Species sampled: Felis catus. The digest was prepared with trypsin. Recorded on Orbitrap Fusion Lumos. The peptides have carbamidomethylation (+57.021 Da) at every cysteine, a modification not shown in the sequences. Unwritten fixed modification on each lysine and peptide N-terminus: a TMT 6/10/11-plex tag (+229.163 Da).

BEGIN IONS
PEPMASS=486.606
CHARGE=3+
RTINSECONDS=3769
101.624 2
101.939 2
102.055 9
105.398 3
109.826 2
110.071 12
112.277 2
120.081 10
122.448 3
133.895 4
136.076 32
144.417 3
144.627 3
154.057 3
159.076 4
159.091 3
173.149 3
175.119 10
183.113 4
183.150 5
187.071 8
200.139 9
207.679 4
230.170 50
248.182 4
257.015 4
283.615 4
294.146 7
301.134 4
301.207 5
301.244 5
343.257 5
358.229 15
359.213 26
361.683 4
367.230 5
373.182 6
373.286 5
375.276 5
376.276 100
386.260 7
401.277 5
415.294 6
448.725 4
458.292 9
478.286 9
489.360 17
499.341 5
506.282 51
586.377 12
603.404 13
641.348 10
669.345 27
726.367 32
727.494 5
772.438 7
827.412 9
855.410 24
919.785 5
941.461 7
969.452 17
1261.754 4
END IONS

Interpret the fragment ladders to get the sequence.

From precursor m/z 486.606 and charge 3+, the neutral mass comes to 1456.796 Da.

y ions, from the C-terminus, starting at water plus a proton (19.018):
y1 376.276: +357.258 = K(+229.16)
y2 489.360: +113.084 = L/I
y3 603.404: +114.044 = N
Intact peptide (MH+) less the final y ion: 854.40 = a gap that this step does not resolve

b ladder from the N-terminus, baseline proton = 1.007:
b1 359.213: +358.206 = E with the terminal +229.16
b2 506.282: +147.069 = F
b3 669.345: +163.063 = Y
b4 726.367: +57.022 = G
b5 855.410: +129.043 = E
b6 969.452: +114.042 = N
Final b -> MH+ less water: 470.34 = a gap consistent with K(+229.16) + L/I

So the match is EFYGENIK, and its mass works out to 1456.797 Da. Note that the steps do not separate L from I.

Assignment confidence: 0.99
Peak identities: 102.055 [imm(E)]; 120.081 [imm(F)]; 136.076 [imm(Y)]; 159.076 [internal-GE-CO]; 187.071 [internal-GE]; 230.170 [tag ion]; 359.213 [b1]; 376.276 [y1]; 478.286 [a2]; 489.360 [y2]; 506.282 [b2]; 586.377 [y3-NH3]; 603.404 [y3]; 641.348 [a3]; 669.345 [b3]; 726.367 [b4]; 772.438 [y5-NH3]; 827.412 [a5]; 855.410 [b5]; 941.461 [a6]; 969.452 [b6]